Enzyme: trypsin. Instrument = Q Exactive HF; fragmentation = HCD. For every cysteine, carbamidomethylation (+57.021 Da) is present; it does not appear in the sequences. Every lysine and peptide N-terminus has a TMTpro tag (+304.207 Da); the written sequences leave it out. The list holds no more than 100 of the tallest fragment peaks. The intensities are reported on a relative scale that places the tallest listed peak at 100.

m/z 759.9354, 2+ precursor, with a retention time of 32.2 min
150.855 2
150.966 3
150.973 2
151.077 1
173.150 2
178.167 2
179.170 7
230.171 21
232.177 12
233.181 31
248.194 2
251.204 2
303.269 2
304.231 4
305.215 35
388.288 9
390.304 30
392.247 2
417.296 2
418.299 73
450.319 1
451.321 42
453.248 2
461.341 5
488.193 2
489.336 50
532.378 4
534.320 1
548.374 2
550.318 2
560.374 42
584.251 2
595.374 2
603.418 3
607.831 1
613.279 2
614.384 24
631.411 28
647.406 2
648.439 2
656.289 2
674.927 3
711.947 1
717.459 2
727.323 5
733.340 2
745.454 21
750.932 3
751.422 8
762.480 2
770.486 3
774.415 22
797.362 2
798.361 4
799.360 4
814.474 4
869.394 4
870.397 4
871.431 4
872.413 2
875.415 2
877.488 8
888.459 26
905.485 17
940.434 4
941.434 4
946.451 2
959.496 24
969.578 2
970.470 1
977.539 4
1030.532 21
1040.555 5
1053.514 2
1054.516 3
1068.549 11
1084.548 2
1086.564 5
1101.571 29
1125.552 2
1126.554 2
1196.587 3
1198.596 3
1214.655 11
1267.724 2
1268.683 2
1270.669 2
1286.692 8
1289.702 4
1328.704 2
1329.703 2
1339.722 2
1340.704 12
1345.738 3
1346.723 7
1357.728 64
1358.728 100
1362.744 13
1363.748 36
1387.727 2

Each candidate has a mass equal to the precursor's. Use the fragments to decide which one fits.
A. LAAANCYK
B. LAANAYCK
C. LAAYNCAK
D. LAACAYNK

Candidate A.

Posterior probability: 0.99
Marked peaks: 418.299 = b1, 489.336 = b2, 451.321 = y1, 560.374 = b3, 305.215 = intact tag, 390.304 = a1, 1101.571 = y7, 631.411 = b4, 888.459 = y4, 959.496 = y5, 614.384 = y2, 774.415 = y3, 745.454 = b5, 1030.532 = y6, 905.485 = b6, 1068.549 = b7, 877.488 = a6, 751.422 = prec-NH3 2+, 1040.555 = a7, 461.341 = a2, 532.378 = a3, 871.431 = y4-NH3, 750.932 = prec-H2O 2+, 603.418 = a4, 1084.548 = y7-NH3, 717.459 = a5